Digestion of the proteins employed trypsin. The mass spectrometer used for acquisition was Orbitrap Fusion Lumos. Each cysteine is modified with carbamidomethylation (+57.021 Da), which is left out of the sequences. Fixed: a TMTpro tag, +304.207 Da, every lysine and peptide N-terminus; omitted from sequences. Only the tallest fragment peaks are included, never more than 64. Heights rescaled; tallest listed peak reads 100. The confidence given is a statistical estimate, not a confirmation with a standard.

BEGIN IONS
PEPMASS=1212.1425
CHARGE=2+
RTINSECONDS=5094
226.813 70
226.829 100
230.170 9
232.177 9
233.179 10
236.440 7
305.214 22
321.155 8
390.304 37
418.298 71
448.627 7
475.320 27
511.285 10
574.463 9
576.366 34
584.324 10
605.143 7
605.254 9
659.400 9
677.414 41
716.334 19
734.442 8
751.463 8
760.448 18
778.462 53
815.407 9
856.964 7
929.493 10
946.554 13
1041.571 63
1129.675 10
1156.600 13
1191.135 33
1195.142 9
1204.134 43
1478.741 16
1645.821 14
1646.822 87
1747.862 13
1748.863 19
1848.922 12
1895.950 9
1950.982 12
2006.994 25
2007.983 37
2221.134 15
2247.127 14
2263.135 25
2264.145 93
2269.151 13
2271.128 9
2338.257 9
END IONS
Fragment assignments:
y5: 716.334
y6: 815.407
y8: 1041.571
y9: 1156.600
y14: 1645.821
b1: 418.298
b2: 475.320
b3: 576.366
b4: 677.414
b5: 778.462
b7: 946.554
y2-NH3: 321.155
b4-H2O: 659.400
b5-H2O: 760.448
a1: 390.304
int(PAGYTD): 605.254
cleaved tag: 305.214
Ranked matches: {"LGTTTPAGYTDLLVNYTYR": "very high, 99%"}
Error: -0.0 ppm
Intensity explained: 37%
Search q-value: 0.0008
Residues the ladder does not order: P6-A7, G8-T10, N15-R19